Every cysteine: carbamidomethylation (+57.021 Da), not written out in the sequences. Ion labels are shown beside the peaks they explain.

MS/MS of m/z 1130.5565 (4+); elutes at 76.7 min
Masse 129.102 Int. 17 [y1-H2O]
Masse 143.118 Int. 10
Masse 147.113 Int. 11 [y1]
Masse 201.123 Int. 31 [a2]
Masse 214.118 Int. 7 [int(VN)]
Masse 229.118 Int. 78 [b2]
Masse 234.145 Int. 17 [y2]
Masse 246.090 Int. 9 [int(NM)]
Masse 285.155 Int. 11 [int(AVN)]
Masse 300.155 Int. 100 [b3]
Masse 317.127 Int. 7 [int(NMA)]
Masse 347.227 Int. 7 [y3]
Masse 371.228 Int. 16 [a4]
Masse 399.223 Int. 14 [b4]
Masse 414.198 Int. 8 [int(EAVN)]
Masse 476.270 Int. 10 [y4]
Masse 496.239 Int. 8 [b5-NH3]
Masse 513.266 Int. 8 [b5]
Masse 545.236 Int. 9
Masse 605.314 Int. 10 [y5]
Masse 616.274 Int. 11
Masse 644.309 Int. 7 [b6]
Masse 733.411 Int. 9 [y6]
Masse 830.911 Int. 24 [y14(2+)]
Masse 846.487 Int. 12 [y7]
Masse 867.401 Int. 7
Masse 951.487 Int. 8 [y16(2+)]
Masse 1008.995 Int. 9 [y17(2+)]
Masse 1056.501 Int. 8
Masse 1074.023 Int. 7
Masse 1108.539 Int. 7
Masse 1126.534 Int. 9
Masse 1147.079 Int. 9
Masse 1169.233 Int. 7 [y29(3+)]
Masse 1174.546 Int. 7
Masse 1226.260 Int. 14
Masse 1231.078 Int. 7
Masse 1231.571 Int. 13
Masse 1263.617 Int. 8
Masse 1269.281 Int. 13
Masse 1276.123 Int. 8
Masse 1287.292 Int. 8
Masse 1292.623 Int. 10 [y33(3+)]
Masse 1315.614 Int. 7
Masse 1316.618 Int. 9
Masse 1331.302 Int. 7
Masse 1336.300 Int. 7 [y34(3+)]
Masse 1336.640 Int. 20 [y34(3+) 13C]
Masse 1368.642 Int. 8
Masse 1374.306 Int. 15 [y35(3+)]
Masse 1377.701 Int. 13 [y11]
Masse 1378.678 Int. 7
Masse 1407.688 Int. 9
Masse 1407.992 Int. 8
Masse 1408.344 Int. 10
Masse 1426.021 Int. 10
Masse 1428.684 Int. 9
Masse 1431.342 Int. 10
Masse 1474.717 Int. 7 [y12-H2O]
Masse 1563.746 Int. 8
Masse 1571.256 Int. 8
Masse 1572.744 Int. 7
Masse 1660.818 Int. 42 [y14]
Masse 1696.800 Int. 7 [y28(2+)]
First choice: VEAVNMAEGIIHDTETKMEEFKDQLPADECNKLKEEISK, 99%
Formula: C192H312N50O69S3; Calculated mass: 4518.1604 Da; Mass error: +8.1 ppm; Bond coverage: 18 of 38; Protein match: Stress-70 protein, mitochondrial (HSPA9, P38646); Organism: Homo sapiens; Precursor neutral mass: 4518.197 Da

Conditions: The specimen is from Homo sapiens. Recorded for this sample: clinical group: histologically normal; time: fetal; material: liver; extract: basic reversed-phase peptide fractionation; method: basic reversed-phase fractionation, LTQ Orbitrap Elite; fraction: 07. Proteolysis was carried out with trypsin. Precursors were fragmented using HCD.